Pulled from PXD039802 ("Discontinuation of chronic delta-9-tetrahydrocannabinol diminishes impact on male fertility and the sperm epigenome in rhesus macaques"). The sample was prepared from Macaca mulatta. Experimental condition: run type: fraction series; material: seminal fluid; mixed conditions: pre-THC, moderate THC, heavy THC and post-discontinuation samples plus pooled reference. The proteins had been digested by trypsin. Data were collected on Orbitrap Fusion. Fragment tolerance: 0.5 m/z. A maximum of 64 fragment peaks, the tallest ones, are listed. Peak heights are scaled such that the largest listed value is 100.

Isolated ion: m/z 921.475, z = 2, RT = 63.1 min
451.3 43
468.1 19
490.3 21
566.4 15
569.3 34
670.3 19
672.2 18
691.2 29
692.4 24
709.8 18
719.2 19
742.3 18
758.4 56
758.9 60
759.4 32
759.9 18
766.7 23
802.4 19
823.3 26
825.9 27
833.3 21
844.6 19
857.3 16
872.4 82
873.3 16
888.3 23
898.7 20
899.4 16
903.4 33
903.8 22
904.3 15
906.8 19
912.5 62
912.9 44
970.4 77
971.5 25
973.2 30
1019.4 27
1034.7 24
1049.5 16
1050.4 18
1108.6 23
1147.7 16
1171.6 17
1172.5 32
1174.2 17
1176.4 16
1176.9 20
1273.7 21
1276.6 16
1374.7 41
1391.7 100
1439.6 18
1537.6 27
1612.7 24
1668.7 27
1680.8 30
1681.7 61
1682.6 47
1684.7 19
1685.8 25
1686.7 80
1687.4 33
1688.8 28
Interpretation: [+304.2071]-YTTSDFQEDK[+304.2071], probability 99%
Mods: a TMTpro tag on the N-terminus and a TMTpro tag on K10; Explained intensity: 34%; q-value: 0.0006; Protein: VWFA domain-containing protein (LOC715292, F6Q2F7); Taxon: Macaca mulatta; Residues whose order the peaks leave open: S4-D5, Q7-E8
Ion assignments:
ion	m/z
y1 +K[+304.2071]	451.3
y2 +D	566.4
y4 +QE	823.3
y5 +F	970.4
y7 +SD	1172.5
y8 +T	1273.7
y9 +T	1374.7
b1 +[+304.2071]-Y	468.1
b2 +T	569.3
b3 +T	670.3
b5 +SD	872.4
b6 +F	1019.4
b8 +QE	1276.6
b9 +D	1391.7
p-H2O++	912.5
b5 13C	873.3
y5 13C	971.5